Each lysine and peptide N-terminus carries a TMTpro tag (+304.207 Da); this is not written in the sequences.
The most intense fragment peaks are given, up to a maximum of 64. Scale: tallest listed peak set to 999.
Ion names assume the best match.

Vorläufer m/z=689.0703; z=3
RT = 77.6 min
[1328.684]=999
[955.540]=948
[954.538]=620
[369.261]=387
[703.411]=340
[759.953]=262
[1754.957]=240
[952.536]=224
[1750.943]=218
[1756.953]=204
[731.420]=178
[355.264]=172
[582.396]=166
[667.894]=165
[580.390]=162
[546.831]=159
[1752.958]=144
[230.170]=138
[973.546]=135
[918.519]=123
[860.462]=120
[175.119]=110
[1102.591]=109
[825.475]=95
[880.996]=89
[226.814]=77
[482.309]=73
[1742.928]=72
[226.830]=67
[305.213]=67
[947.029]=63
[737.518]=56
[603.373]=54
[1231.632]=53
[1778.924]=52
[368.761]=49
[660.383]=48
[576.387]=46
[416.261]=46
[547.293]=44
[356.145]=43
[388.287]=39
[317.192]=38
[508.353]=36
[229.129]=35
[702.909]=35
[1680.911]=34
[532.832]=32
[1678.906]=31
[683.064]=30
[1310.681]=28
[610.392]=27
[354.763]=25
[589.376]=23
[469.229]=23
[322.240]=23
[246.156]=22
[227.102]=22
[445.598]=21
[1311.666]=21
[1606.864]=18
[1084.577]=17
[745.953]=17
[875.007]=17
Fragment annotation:
1328.68: y12
955.54: y9-H2O
369.26: b1++
703.41: b7++
759.95: b8++
731.42: y7
667.89: b6++
546.83: b4++
973.55: y9
860.46: y8
175.12: y1
1102.59: y10
825.48: b9++
482.31: b3++
305.21: tag ion
737.52: b1
603.37: b5++
1231.63: y11
660.38: y6
416.26: y4
356.15: internal-PEE
317.19: y3
229.13: y2-NH3
683.06: p-H2O+++
1310.68: y12-H2O
469.23: internal-PEEI
246.16: y2
227.10: internal-PE
1311.67: y12-NH3
1084.58: y10-H2O
875.01: b10++
Best match: KPEEIEALMVAAR
Chance of being right: 0.99
Modified residues: only the fixed ones
Calculated mass: 2064.1898 Da
Error: -0.4 ppm
Cleavages seen: 12 of 12
Precursor neutral mass: 2064.189 Da
Order taken from the database: none

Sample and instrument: enzyme=trypsin. The spectra were recorded on Orbitrap Fusion Lumos.